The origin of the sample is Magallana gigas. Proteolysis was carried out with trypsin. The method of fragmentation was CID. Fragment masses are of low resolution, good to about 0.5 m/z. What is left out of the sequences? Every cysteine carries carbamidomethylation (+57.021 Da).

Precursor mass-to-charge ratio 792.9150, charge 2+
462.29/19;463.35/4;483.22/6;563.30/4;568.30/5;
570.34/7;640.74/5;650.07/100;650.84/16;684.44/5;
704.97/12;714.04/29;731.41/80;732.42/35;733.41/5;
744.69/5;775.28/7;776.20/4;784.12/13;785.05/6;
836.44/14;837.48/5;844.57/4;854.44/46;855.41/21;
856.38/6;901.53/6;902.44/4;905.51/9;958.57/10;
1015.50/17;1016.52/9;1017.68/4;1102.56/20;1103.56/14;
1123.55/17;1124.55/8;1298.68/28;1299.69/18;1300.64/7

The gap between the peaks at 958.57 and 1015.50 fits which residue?
It works out to 56.93, which fits glycine (G) (residue mass 57.02).

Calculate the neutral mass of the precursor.
Take the m/z, subtract 1.00728, multiply what remains by 2, and you get 1583.815 Da.

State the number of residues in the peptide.
17 amino acid residues.

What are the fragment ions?
462.29	y4+
463.35	y4+ 13C
483.22	b5+
563.30	y5+
570.34	b6+
650.07	y14++
684.44	b8+
704.97	y15-H2O++
714.04	y15++
731.41	y7+
732.42	y7+ 13C
784.12	precursor-H2O++
836.44	b10-H2O+
844.57	y8+
854.44	b10+
855.41	b10+ 13C
901.53	y9+
902.44	y9+ 13C
958.57	y10+
1015.50	y11+
1016.52	y11+ 13C
1102.56	y12+
1103.56	y12+ 13C
1123.55	b13+
1124.55	b13+ 13C
1298.68	y14+
1299.69	y14+ 13C

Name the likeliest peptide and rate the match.
SAQPVSGGGIPATPFAK
P(correct): 90%
Could also be: none

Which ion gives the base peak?
The signal at m/z 650.07 is annotated y14++: the last 14 residues (PVSGGGIPATPFAK), charge 2+.